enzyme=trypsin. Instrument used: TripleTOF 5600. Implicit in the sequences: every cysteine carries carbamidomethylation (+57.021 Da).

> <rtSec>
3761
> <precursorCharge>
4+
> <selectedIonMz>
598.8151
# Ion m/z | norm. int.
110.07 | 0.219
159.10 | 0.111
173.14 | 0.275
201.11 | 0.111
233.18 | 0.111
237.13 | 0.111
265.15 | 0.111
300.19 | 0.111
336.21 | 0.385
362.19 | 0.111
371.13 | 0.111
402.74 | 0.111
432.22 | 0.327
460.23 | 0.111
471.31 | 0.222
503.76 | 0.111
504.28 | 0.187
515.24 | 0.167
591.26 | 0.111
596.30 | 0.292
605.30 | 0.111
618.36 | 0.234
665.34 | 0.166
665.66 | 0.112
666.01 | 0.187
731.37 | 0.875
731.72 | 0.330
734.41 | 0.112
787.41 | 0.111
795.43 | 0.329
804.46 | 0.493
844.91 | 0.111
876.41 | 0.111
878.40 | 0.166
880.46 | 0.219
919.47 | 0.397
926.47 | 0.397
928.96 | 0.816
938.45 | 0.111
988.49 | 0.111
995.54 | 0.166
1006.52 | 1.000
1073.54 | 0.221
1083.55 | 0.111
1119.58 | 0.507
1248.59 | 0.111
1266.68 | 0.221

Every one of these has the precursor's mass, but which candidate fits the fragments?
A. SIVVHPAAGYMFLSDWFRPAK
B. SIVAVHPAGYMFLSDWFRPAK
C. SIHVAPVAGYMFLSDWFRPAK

SIVVHPAAGYMFLSDWFRPAK, listed as A. Matches among the b and y ions: 14 for A, 12 for B and 11 for C.

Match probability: 99%
Interpreted peaks: [(110.07, "Imm-H"), (300.19, "b3"), (402.74, "y6 2+"), (471.31, "y4"), (503.76, "y8 2+"), (591.26, "int PAAGYM"), (665.34, "y17 3+"), (731.37, "y19 3+"), (787.41, "y6-NH3"), (804.46, "y6"), (844.91, "y14 2+"), (919.47, "y7"), (928.96, "y16 2+"), (988.49, "y8-H2O"), (995.54, "b10"), (1006.52, "y8"), (1119.58, "y9"), (1266.68, "y10")]